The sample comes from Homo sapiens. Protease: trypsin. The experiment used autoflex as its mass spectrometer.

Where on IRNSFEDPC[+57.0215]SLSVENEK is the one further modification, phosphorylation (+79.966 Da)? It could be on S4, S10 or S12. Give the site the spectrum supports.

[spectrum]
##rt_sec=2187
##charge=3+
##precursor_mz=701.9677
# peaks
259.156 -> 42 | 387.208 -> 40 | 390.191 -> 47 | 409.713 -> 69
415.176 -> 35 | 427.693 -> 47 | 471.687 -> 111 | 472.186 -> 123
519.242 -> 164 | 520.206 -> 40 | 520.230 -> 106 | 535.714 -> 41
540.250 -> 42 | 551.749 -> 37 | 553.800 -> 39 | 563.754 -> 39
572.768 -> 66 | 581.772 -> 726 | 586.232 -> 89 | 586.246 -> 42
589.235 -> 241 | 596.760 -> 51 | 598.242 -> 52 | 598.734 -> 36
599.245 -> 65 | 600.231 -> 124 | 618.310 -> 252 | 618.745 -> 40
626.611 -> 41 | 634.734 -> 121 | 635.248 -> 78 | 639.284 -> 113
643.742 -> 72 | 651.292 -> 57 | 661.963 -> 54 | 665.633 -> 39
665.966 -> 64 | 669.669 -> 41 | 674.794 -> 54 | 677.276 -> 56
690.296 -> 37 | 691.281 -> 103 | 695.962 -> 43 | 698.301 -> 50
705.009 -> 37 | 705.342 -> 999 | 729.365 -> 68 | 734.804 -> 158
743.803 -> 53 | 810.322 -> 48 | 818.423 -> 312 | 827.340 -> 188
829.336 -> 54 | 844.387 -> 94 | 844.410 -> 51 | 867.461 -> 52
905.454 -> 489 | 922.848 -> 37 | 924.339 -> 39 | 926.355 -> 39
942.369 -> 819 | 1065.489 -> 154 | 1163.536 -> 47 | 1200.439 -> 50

It is S4, and not S10, that fits y10++ at 581.772, y8 at 905.454 and b7 at 942.369. A modification at S4 accounts for y10++ at 581.772, y6 at 705.342 and b7 at 942.369, whereas one at S12 does not. The peptide is IRNS[+79.9663]FEDPC[+57.0215]SLSVENEK, with the modification on S4.

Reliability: 0.99
Peak labels:
m/z 390.191: y3
m/z 519.242: y4
m/z 618.310: y5
m/z 705.342: y6
m/z 818.423: y7
m/z 409.713: y7++
m/z 905.454: y8
m/z 1065.489: y9
m/z 581.772: y10++
m/z 639.284: y11++
m/z 698.301: b5
m/z 827.340: b6
m/z 942.369: b7
m/z 471.687: b7++
m/z 520.206: b8++
m/z 600.231: b9++
m/z 643.742: b10++
m/z 743.803: b12++
m/z 572.768: y10-H2O++
m/z 729.365: b6-H3PO4
m/z 810.322: b6-NH3
m/z 844.387: b7-H3PO4
m/z 634.734: b10-H2O++
m/z 651.292: b11-H3PO4++
m/z 691.281: b11-H2O++
m/z 734.804: b12-H2O++
m/z 695.962: prec-H2O+++
m/z 472.186: b7++ M+1